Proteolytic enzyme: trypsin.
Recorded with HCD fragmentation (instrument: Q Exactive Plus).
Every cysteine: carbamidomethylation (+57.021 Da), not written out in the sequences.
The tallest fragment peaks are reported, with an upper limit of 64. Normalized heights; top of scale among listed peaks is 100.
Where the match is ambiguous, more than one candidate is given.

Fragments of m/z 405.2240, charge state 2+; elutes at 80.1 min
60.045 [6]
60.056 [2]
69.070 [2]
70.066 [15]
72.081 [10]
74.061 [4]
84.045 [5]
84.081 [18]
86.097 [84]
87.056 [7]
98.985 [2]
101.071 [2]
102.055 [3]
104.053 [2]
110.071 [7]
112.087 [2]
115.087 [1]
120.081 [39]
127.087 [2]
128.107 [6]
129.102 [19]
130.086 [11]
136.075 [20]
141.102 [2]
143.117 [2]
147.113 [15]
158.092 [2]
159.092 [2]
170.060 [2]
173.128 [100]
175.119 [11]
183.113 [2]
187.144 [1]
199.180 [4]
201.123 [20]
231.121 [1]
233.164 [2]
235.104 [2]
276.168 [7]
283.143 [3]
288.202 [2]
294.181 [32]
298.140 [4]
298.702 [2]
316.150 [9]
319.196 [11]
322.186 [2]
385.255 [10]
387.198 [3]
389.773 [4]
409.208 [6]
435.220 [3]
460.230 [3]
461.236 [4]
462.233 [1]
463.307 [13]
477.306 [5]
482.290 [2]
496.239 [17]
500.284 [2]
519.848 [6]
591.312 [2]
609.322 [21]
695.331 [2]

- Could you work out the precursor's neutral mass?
  With 1.00728 as the proton mass, (m/z − 1.00728) × 2 = 808.433 Da.

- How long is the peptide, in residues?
  Its length is 7 residues.

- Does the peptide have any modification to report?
  Modifications to report: none.

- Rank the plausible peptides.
  SLISDFK
Probability correct: 0.98
Other candidates: none

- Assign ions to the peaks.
  173.128  a_2
86.097  imm(L/I)
120.081  imm(F)
294.181  y_2
609.322  y_5
201.123  b_2
129.102  y_1-H2O
84.081  imm(K-NH3)
496.239  y_4
147.113  y_1
130.086  y_1-NH3
316.150  internal ISD
276.168  y_2-H2O
409.208  y_3
60.045  a_1
298.140  internal ISD-H2O
591.312  y_5-H2O
183.113  b_2-H2O

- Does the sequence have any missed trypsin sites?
  There are none.

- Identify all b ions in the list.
  b2.

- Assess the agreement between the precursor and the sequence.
  Since the calculated m/z is 405.2238, the error works out to +0.5 ppm.